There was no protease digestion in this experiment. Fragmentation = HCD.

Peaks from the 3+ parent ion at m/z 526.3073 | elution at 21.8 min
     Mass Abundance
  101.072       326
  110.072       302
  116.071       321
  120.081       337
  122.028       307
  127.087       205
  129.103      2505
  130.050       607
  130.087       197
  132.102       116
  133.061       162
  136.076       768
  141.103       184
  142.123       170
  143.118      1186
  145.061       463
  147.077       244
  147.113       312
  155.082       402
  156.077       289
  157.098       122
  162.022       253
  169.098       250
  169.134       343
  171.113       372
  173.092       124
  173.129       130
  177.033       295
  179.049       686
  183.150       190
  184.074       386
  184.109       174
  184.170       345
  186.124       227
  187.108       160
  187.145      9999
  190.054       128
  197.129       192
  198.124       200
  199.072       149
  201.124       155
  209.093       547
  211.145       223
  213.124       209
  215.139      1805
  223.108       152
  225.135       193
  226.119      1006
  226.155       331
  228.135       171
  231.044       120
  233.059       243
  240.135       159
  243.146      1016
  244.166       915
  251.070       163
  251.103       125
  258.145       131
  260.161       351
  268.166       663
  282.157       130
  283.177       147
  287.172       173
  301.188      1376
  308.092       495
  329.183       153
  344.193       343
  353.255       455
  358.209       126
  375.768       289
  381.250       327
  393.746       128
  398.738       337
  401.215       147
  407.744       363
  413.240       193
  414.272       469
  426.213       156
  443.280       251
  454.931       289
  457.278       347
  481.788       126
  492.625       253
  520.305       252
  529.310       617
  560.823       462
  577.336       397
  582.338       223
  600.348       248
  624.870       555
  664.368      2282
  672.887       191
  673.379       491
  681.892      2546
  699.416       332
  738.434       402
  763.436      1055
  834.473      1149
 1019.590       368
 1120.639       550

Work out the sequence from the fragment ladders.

The precursor has m/z 526.3073 and charge 3+, which gives a neutral mass of 1575.900 Da.

y ions: C-terminus first, starting mass water plus a proton (19.018):
y1 147.113: +128.095 = K
y2 244.166: +97.053 = P
y3 301.188: +57.022 = G
y4 414.272: +113.084 = L/I
y5 577.336: +163.064 = Y
y6 664.368: +87.032 = S
y7 763.436: +99.068 = V
y8 834.473: +71.037 = A
y10 1019.590: +185.117 = a gap that could be G + K
y11 1120.639: +101.049 = T
Gap from the last y ion to MH+: 456.27 = a stretch of undetermined residues

Start at 1.007 (a proton) and follow the b series from the N-terminus:
b2 215.139: +214.132 = a gap that could be L/I + T
b3 329.183: +114.044 = N
b4 457.278: +128.095 = K

Result: <214.132>NKT<185.117>AVSYLGPK, incomplete where a mass is shown. I and L are not distinguished.

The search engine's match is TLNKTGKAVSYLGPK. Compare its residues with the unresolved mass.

TL accounts for the 214.132 gap (calc. 214.132).
GK accounts for the 185.117 gap (calc. 185.116).
Total: 1575.898 Da calculated, 1575.900 Da from the precursor.

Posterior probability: 0.99
Assigned peaks:
* 127.087 = int. GP-CO
* 129.103 = y_1-H2O+
* 130.087 = y_1-NH3+
* 136.076 = immonium Y
* 143.118 = int. AV-CO
* 147.113 = y_1+
* 155.082 = int. GP
* 169.098 = int. VS-H2O
* 171.113 = int. AV
* 186.124 = int. GK
* 187.108 = int. VS
* 187.145 = a_2+
* 197.129 = b_2-H2O+
* 215.139 = b_2+
* 223.108 = int. SY-CO
* 226.155 = y_2-H2O+
* 228.135 = int. LN
* 240.135 = int. AVS-H2O
* 243.146 = int. NK
* 244.166 = y_2+
* 251.103 = int. SY
* 258.145 = int. AVS
* 268.166 = int. LGP
* 283.177 = y_3-H2O+
* 287.172 = int. KTG
* 301.188 = y_3+
* 329.183 = b_3+
* 344.193 = int. NKT
* 358.209 = int. TGKA
* 398.738 = b_8-H2O++
* 401.215 = int. NKTG
* 407.744 = b_8++
* 414.272 = y_4+
* 454.931 = y_13+++
* 457.278 = b_4+
* 481.788 = y_9++
* 492.625 = y_14+++
* 520.305 = precursor-H2O+++
* 560.823 = y_11++
* 577.336 = y_5+
* 624.870 = y_12++
* 664.368 = y_6+
* 672.887 = y_13-H2O++
* 673.379 = y_13-NH3++
* 681.892 = y_13++
* 738.434 = y_14++
* 763.436 = y_7+
* 834.473 = y_8+
* 1019.590 = y_10+
* 1120.639 = y_11+